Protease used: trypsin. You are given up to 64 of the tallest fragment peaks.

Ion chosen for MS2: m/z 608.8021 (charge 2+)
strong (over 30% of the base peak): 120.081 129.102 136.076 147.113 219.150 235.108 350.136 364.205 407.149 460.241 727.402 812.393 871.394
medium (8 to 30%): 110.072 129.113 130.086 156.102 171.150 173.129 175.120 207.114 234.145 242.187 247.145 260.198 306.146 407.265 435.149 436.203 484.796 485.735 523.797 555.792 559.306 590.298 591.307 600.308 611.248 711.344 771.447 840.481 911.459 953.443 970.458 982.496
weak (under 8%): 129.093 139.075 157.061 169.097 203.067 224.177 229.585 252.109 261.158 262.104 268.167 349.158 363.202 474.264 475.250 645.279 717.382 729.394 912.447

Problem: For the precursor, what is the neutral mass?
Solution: Multiplying (m/z − 1.00728) by 2 gives a neutral mass of 1215.590 Da.

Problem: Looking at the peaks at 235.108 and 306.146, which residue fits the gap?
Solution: That is a gap of 71.038, so it matches alanine (A) (residue mass 71.037).

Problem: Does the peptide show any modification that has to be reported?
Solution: No, there is none to report.

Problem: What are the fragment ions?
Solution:
129.11 imm. R
136.08 imm. Y
175.12 y1
207.11 a2
235.11 b2
306.15 b3
711.34 y6
812.39 y7
911.46 y8
982.50 y9

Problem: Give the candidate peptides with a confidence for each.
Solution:
#1 AYAVTGQTYSR: 99%